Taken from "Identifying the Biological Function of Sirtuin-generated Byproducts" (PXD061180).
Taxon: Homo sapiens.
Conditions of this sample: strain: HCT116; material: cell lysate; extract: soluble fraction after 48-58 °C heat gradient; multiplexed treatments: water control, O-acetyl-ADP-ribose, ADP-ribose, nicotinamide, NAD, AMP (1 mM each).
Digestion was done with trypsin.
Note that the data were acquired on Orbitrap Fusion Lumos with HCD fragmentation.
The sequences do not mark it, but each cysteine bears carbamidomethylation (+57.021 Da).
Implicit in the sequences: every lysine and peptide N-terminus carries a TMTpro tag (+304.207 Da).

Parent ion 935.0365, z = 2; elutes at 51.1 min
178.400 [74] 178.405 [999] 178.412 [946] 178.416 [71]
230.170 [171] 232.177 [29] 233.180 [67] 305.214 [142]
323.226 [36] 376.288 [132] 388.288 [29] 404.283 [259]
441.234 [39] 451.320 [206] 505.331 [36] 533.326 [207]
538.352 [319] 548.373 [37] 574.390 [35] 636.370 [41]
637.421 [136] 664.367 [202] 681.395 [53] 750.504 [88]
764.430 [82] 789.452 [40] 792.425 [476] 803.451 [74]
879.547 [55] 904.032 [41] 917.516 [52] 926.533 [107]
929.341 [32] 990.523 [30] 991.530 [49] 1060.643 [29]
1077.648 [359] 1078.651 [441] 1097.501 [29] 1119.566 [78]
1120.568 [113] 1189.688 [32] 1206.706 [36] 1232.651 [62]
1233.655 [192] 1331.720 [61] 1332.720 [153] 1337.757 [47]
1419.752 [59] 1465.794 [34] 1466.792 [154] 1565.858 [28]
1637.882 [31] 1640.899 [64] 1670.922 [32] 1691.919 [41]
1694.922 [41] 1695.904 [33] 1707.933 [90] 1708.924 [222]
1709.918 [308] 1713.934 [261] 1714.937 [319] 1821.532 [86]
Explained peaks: y1 451.320; y2 538.352; y3 637.421; y4 750.504; y5 879.547; y7 1077.648; y10 1465.794; b1 404.283; b2 533.326; b3 664.367; b4 792.425; b6 990.523; b7 1119.566; b8 1232.651; b9 1331.720; a1 376.288; a2 505.331; a3 636.370; a4 764.430; PTEL internal 441.234; tag ion 305.214; y7 M+1 1078.651
Leading candidate: VEMQPTELVSK (secure, 99%)
Modified residues: only the fixed ones; Formula: C70[13C]14H143N15[15N]4O25S; Theoretical neutral mass: 1868.0574 Da; Bonds covered: 9 of 10; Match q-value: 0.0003; Source protein: Band 4.1-like protein 2 (EPB41L2, O43491); Precursor neutral mass: 1868.058 Da; Order not shown by the fragments: P5-T6